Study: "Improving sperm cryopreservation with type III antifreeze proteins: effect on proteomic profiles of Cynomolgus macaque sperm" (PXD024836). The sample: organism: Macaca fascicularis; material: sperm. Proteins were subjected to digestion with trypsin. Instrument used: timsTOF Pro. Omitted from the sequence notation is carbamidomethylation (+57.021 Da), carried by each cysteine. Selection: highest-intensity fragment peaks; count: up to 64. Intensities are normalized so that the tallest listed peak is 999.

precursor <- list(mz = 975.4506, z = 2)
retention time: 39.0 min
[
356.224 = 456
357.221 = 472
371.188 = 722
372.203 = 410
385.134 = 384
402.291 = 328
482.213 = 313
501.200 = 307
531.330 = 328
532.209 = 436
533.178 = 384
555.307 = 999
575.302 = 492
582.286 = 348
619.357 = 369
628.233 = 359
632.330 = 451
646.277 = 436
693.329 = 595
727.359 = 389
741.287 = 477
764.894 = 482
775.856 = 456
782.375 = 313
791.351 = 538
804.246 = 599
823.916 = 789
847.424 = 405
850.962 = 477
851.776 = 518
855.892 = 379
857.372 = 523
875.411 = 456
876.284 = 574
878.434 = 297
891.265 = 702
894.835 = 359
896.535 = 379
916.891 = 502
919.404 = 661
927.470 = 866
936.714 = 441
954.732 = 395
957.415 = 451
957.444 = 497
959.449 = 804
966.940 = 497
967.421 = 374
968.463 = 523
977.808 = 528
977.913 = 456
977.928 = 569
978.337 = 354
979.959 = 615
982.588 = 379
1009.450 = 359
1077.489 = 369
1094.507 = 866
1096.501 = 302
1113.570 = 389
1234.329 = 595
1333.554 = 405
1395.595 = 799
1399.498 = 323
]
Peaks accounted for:
mz,ion
1094.507,y9
1395.595,y12 +GDE
371.188,b3 +LQE
555.307,b5 +AL
727.359,b7 +GD
957.444,b9 +ET
1333.554,b12 +SEC
1077.489,y9-NH3
966.940,precursor-NH3^2+
Sequence: LQEALGDETSECSELLR (probable, 90%)
Modified residues: only the fixed ones; Precursor mass error: -9.3 ppm; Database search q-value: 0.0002; Observed mass: 1948.887 Da